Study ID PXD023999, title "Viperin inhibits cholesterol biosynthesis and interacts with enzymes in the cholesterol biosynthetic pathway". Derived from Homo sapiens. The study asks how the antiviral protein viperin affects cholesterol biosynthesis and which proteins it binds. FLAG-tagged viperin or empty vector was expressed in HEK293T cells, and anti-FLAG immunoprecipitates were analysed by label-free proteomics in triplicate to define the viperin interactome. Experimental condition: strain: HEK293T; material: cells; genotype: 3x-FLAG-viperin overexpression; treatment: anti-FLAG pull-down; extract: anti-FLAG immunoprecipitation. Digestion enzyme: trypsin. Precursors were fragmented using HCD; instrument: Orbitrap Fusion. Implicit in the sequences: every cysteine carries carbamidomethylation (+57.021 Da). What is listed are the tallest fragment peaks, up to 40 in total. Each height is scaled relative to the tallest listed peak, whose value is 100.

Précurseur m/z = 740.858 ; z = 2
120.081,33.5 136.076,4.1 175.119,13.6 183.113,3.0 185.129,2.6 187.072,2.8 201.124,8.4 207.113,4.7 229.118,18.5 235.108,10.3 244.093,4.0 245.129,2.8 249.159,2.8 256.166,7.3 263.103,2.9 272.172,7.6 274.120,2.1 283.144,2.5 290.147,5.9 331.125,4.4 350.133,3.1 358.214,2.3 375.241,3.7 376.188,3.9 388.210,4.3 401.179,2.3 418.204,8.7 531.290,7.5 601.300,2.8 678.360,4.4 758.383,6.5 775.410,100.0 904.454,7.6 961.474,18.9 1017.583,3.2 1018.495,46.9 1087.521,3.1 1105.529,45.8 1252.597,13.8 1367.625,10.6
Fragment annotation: 120.081 [Imm-F] | 175.119 [y_1] | 187.072 [int GE] | 201.124 [a_2] | 207.113 [int FS-CO] | 229.118 [b_2] | 235.108 [int FS] | 244.093 [int QD] | 245.129 [int PF] | 263.103 [int N[Deamidated]F] | 290.147 [y_2] | 331.125 [int SGGE] | 350.133 [int N[Deamidated]FS] | 358.214 [int PFL] | 376.188 [b_3] | 388.210 [y_6++] | 401.179 [y_3-NH3] | 418.204 [y_3] | 531.290 [y_4] | 601.300 [int PFLQD] | 678.360 [y_5] | 758.383 [y_6-NH3] | 775.410 [y_6] | 904.454 [y_7] | 961.474 [y_8] | 1018.495 [y_9] | 1087.521 [y_10-H2O] | 1105.529 [y_10] | 1252.597 [y_11] | 1367.625 [y_12]
Possible sequences:
* IN[Deamidated]FSGGEPFLQDR 0.99
Modifications: deamidation on N2 | Calculated mass: 1479.6994 Da | Explained intensity: 91% | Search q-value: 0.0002 | Measured neutral mass: 1479.701 Da | Order not fixed by the main ion series: none